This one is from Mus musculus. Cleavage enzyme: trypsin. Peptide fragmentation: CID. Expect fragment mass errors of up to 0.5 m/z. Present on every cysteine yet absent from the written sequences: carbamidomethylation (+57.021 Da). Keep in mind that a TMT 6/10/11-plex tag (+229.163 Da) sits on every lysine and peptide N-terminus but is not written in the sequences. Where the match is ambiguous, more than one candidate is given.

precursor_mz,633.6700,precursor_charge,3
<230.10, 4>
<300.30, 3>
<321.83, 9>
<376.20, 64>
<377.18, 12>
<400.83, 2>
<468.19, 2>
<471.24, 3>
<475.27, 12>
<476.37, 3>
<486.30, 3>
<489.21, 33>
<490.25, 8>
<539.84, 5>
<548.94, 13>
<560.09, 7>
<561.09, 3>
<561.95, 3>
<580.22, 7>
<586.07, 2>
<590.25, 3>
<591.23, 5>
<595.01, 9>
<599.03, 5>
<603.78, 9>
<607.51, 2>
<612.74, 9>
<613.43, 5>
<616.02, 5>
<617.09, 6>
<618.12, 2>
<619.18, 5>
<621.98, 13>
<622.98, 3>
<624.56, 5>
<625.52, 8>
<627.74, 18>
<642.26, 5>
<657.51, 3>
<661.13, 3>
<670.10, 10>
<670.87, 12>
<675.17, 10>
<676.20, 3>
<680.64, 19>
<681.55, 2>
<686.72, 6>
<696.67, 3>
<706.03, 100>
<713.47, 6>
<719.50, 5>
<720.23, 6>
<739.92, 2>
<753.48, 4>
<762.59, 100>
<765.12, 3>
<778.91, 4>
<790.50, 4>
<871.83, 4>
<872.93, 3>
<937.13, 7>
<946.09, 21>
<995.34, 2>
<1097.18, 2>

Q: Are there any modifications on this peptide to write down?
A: No modifications to list.

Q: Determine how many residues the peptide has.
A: It contains 12 residues.

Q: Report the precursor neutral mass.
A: A neutral mass of 1897.988 Da follows from (m/z − 1.00728) × 3.

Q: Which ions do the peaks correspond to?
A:
376.20 → y1 +K
489.21 → y2 +L
560.09 → y3 +A
675.17 → y4 +D
765.12 → b4
995.34 → b6 +DD
548.94 → b7++ +T
612.74 → b8++ +Q
670.10 → b9++ +D
706.03 → b10++ +A
762.59 → b11++ +L
471.24 → y2-H2O
603.78 → b8-H2O++
627.74 → p-H2O+++
377.18 → y1 M+1
490.25 → y2 M+1
561.09 → y3 M+1
676.20 → y4 M+1

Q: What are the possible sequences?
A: VYCLDDTQDALK
Est. probability: 99%

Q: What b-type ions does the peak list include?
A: b4, b6, b7, b8, b9, b10 and b11.

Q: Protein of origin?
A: Netrin receptor UNC5C (Unc5c, O08747), residues 701 to 712.